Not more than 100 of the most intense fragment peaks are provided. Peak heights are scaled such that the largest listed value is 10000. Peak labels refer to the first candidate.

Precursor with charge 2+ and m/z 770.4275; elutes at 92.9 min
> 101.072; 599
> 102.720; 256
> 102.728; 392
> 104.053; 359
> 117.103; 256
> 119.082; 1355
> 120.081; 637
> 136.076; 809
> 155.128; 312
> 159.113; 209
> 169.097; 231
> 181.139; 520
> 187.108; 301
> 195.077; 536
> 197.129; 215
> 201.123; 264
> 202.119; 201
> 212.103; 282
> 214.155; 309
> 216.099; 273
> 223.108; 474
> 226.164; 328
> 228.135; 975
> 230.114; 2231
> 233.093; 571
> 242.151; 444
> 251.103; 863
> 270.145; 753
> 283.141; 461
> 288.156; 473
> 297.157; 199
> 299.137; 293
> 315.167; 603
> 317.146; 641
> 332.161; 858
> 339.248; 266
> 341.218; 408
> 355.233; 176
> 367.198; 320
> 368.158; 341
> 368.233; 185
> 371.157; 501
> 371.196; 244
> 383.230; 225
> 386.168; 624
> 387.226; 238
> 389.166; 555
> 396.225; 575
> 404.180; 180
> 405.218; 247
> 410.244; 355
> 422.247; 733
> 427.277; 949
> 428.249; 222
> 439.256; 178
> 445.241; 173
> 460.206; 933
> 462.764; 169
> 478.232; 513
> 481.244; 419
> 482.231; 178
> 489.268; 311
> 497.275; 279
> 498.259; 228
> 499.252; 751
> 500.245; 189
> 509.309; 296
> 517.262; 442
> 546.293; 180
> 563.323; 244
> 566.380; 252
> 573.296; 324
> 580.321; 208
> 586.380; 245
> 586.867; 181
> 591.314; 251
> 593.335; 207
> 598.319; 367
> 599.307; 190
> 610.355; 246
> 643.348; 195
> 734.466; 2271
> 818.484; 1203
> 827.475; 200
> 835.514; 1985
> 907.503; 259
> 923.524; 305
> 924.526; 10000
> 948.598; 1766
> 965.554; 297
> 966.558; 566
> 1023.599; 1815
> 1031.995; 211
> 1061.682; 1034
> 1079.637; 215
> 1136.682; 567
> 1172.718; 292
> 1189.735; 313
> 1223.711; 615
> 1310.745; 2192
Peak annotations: [(101.07, "imm(Q)"), (120.08, "imm(F)"), (169.10, "int. PA"), (181.14, "y1+"), (197.13, "int. VP"), (201.12, "int. SL"), (202.12, "a2+"), (212.10, "b2-H2O+"), (216.10, "int. QS"), (230.11, "b2+"), (270.15, "int. SSL-H2O"), (288.16, "int. SSL"), (299.14, "b3-H2O+"), (317.15, "b3+"), (383.23, "int. PALT"), (386.17, "b4-H2O+"), (387.23, "int. SSLV"), (404.18, "b4+"), (427.28, "y3+"), (462.76, "y8++"), (489.27, "a5+"), (498.26, "int. PALTD"), (499.25, "b5-H2O+"), (517.26, "b5+"), (598.32, "b6-H2O+"), (599.31, "b6-NH3+"), (643.35, "y5+"), (827.48, "y7+"), (907.50, "y8-NH3+"), (924.53, "y8+"), (1023.60, "y9+"), (1136.68, "y10+"), (1223.71, "y11+"), (1310.75, "y12+")]
Proposed peptide: TQSSLVPALTDFVR(+6) (almost certain)
Formula: C62[13C]6H112N18O22
Error: +0.3 ppm
Share of listed intensity explained: 47%
Bonds covered: 9 of 13
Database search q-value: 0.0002
Protein match: Protein CutA (CUTA, O60888)
Protein positions: 125-138
Species: Homo sapiens
Precursor neutral mass: 1538.840 Da
Residues the ladder does not order: T1-Q2, A8-L9, T10-D11, F12-V13

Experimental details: This one is from Homo sapiens. Sample details: strain: SNU-1; material: cells; health: stomach cancer; fraction: fraction 7. The protein sample was treated with trypsin for digestion. Spectra were recorded on Q Exactive using HCD fragmentation.